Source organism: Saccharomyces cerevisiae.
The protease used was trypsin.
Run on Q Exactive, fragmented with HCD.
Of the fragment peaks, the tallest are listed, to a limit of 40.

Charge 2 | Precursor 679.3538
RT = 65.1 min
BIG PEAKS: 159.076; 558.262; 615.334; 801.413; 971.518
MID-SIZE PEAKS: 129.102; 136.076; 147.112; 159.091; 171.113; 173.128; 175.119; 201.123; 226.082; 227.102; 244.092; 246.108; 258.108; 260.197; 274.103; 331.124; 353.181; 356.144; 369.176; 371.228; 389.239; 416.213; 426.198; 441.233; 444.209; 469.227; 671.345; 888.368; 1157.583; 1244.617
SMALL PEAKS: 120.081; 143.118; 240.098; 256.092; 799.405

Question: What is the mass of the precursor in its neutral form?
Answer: The value is 1356.693 Da, the product of (m/z − 1.00728) and 2.

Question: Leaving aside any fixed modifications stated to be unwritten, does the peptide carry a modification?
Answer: Yes. To report: carbamidomethylation on E3.

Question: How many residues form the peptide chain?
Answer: 11 amino acid residues.

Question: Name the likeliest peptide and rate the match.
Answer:
* ISE(cam)GIWPEEIK, 90%

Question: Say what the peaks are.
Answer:
| m/z | ion |
|---|---|
| 615.334 | y5+ |
| 801.413 | y6+ |
| 971.518 | y8+ |
| 331.124 | int(SE(cam)G) |
| 356.144 | int(PEE) |
| 159.091 | imm(W) |
| 369.176 | b3-H2O+ |
| 274.103 | int(SE(cam)) |
| 260.197 | y2+ |
| 1244.617 | y10+ |
| 469.227 | int(PEEI) |
| 246.108 | int(SE(cam)-CO) |
| 444.209 | b4+ |
| 244.092 | int(E(cam)G) |
| 171.113 | int(GI) |
| 173.128 | a2+ |
| 416.213 | a4+ |
| 201.123 | b2+ |
| 389.239 | y3+ |
| 147.112 | y1+ |
| 227.102 | int(PE) |
| 226.082 | int(E(cam)G-H2O) |
| 129.102 | y1-H2O+ |
| 426.198 | b4-H2O+ |
| 371.228 | y3-H2O+ |
| 1157.583 | y9+ |
| 143.118 | int(GI-CO) |
| 256.092 | int(SE(cam)-H2O) |

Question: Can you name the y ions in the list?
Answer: y1, y2, y3, y5, y6, y8, y9 and y10.

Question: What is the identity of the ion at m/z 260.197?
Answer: The peak at m/z 260.197 comes from y2+, that is, the last 2 residues (IK), charge 1+.

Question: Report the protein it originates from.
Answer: Dolichyl-diphosphooligosaccharide--protein glycosyltransferase subunit STT3 (STT3, P39007), residues 593 to 603.